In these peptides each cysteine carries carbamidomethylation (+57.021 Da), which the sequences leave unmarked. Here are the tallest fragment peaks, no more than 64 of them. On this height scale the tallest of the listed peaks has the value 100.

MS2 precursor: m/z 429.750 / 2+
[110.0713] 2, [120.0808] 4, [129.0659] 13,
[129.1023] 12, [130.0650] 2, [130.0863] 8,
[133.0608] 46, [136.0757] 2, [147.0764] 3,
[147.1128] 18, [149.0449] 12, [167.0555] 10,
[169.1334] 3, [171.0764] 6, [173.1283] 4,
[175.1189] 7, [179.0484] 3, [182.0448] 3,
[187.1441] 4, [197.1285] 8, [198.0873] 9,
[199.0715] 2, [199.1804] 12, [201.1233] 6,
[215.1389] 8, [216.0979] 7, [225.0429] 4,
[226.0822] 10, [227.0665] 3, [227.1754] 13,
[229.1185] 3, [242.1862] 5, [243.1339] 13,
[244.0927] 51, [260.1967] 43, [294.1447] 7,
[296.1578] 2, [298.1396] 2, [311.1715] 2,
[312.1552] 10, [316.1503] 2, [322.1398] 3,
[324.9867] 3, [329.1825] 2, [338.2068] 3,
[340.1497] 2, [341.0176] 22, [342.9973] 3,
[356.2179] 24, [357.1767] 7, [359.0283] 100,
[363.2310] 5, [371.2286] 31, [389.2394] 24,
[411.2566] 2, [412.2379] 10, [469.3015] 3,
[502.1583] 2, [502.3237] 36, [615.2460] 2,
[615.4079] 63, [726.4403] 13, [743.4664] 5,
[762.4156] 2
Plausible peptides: {"NELLEIK": "more likely than not, 75%"}
Observed mass: 857.485 Da
Fragment assignments: 129.1023 = y1-H2O+ | 130.0863 = y1-NH3+ | 147.1128 = y1+ | 199.1804 = LL-CO internal | 215.1389 = EL-CO internal | 216.0979 = a2+ | 226.0822 = b2-H2O+ | 227.0665 = b2-NH3+ | 227.1754 = LL internal | 242.1862 = y2-H2O+ | 243.1339 = EL internal | 244.0927 = b2+ | 260.1967 = y2+ | 329.1825 = a3+ | 338.2068 = ELL-H2O internal | 340.1497 = b3-NH3+ | 356.2179 = ELL internal | 357.1767 = b3+ | 371.2286 = y3-H2O+ | 389.2394 = y3+ | 469.3015 = LLEI internal | 502.3237 = y4+ | 615.4079 = y5+ | 726.4403 = y6-H2O+

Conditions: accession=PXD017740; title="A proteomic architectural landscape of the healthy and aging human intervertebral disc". organism=Homo sapiens. Pulverised disc tissue extracted with 4M GuHCl, ethanol precipitated, reduced/alkylated, trypsin/LysC digested, high-pH reversed-phase fractionated into 4 fractions; nanoLC C18 50 cm, Orbitrap Fusion Lumos, positive DDA, HCD, label-free MaxQuant LFQ. Sample details: material: intervertebral disc; extract: 4M guanidine hydrochloride extract, tryptic peptides; fraction: high pH reversed-phase fraction 2. Digestion of the proteins employed trypsin. Peptides were fragmented with HCD and the spectra were recorded on Orbitrap Fusion Lumos.